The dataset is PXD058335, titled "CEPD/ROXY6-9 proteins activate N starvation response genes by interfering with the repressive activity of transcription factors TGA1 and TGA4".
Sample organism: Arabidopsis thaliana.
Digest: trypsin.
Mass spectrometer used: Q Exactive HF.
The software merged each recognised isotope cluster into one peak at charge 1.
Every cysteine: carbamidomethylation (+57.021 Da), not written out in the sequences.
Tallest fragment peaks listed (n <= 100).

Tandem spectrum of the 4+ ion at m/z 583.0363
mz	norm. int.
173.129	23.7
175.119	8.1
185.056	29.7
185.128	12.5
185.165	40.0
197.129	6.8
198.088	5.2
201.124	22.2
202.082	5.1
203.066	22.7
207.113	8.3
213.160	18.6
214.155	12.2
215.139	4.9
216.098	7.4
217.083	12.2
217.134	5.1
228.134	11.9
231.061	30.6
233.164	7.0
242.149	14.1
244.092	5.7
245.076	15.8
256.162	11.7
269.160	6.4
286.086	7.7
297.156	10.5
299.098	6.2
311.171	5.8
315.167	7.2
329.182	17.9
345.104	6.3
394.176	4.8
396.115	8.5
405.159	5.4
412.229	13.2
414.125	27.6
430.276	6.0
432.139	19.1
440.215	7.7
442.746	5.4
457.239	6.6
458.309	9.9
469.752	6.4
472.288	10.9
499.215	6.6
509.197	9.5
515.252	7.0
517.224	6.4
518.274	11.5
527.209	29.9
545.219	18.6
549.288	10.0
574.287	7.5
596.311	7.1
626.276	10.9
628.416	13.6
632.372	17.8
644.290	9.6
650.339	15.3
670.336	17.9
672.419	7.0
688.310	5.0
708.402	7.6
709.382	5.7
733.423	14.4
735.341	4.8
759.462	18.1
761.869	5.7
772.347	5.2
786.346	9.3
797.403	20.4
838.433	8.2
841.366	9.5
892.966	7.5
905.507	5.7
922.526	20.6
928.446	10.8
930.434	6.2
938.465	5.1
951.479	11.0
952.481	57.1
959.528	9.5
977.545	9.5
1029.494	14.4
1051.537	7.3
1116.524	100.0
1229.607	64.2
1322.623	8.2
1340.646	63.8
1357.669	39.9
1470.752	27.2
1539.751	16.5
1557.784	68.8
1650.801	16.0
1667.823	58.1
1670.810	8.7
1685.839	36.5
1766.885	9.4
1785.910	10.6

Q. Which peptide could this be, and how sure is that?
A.
#1 DDGGSIVQSLQISTMFTHHQK (near certain, 99%)

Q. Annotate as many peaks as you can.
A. 173.13 -> internal SI-CO | 185.17 -> internal IV-CO | 198.09 -> internal QS-H2O | 201.12 -> internal SI | 202.08 -> internal GGS | 203.07 -> a2 | 213.16 -> internal IV | 214.16 -> internal LQ-CO | 216.10 -> internal QS | 228.13 -> internal VQ | 231.06 -> b2 | 242.15 -> internal LQ | 297.16 -> internal VQS-H2O | 311.17 -> internal QSL-H2O | 315.17 -> internal VQS | 329.18 -> internal QSL | 345.10 -> b4 | 412.23 -> y3 | 414.13 -> b5-H2O | 432.14 -> b5 | 457.24 -> internal QSLQ | 515.25 -> y8 2+ | 517.22 -> a6 | 527.21 -> b6-H2O | 545.22 -> b6 | 549.29 -> y4 | 626.28 -> b7-H2O | 644.29 -> b7 | 650.34 -> y5 | 670.34 -> y11-H2O 2+ | 772.35 -> b8 | 797.40 -> y6 | 841.37 -> b9-H2O | 892.97 -> y15 2+ | 928.45 -> y7 | 1029.49 -> y8 | 1116.52 -> y9 | 1229.61 -> y10 | 1340.65 -> y11-NH3 | 1357.67 -> y11 | 1470.75 -> y12 | 1557.78 -> y13 | 1667.82 -> y14-H2O | 1685.84 -> y14 | 1766.89 -> y15-H2O

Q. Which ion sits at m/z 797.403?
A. The annotation at m/z 797.403 is y6, which stands for the last 6 residues (FTHHQK), charge 1+.

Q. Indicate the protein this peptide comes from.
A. Phospholipase D alpha 1 (PLDALPHA1, Q38882), residues 314 to 334; the same sequence is also encoded elsewhere (other genes: 2).